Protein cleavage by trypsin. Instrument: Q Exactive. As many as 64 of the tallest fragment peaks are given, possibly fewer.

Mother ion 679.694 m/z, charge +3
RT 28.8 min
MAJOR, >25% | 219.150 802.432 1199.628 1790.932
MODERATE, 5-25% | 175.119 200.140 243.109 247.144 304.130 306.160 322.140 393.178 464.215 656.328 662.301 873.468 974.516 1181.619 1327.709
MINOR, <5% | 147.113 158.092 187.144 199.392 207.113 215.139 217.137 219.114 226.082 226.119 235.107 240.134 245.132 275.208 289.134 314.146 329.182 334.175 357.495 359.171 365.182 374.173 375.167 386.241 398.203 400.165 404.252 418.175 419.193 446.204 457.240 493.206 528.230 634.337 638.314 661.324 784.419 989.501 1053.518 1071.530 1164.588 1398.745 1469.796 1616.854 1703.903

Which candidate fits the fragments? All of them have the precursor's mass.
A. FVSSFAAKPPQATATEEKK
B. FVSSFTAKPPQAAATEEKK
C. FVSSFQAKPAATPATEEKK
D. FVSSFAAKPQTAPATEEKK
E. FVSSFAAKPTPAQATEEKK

D - FVSSFAAKPQTAPATEEKK. Number of matched b and y ions: 13 for A, 10 for B, 12 for C, 16 for D and 13 for E.

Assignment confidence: 0.99
Fragment ions:
147.113: y(1)
200.140: internal AK
207.113: internal SF-28
219.114: internal FA
219.150: a(2)
226.119: internal PQ
235.107: internal SF
240.134: internal APA
247.144: b(2)
275.208: y(2)
304.130: internal SSF-18
322.140: internal SSF
334.175: b(3)
386.241: y(3)-18
393.178: internal SSFA
398.203: internal PQTA
404.252: y(3)
528.230: internal PATEE
634.337: y(5)
656.328: internal PATEEK
784.419: y(7)-18
802.432: y(7)
873.468: y(8)
974.516: y(9)
1181.619: y(11)-18
1199.628: y(11)
1327.709: y(12)
1398.745: y(13)
1469.796: y(14)
1616.854: y(15)
1703.903: y(16)
1790.932: y(17)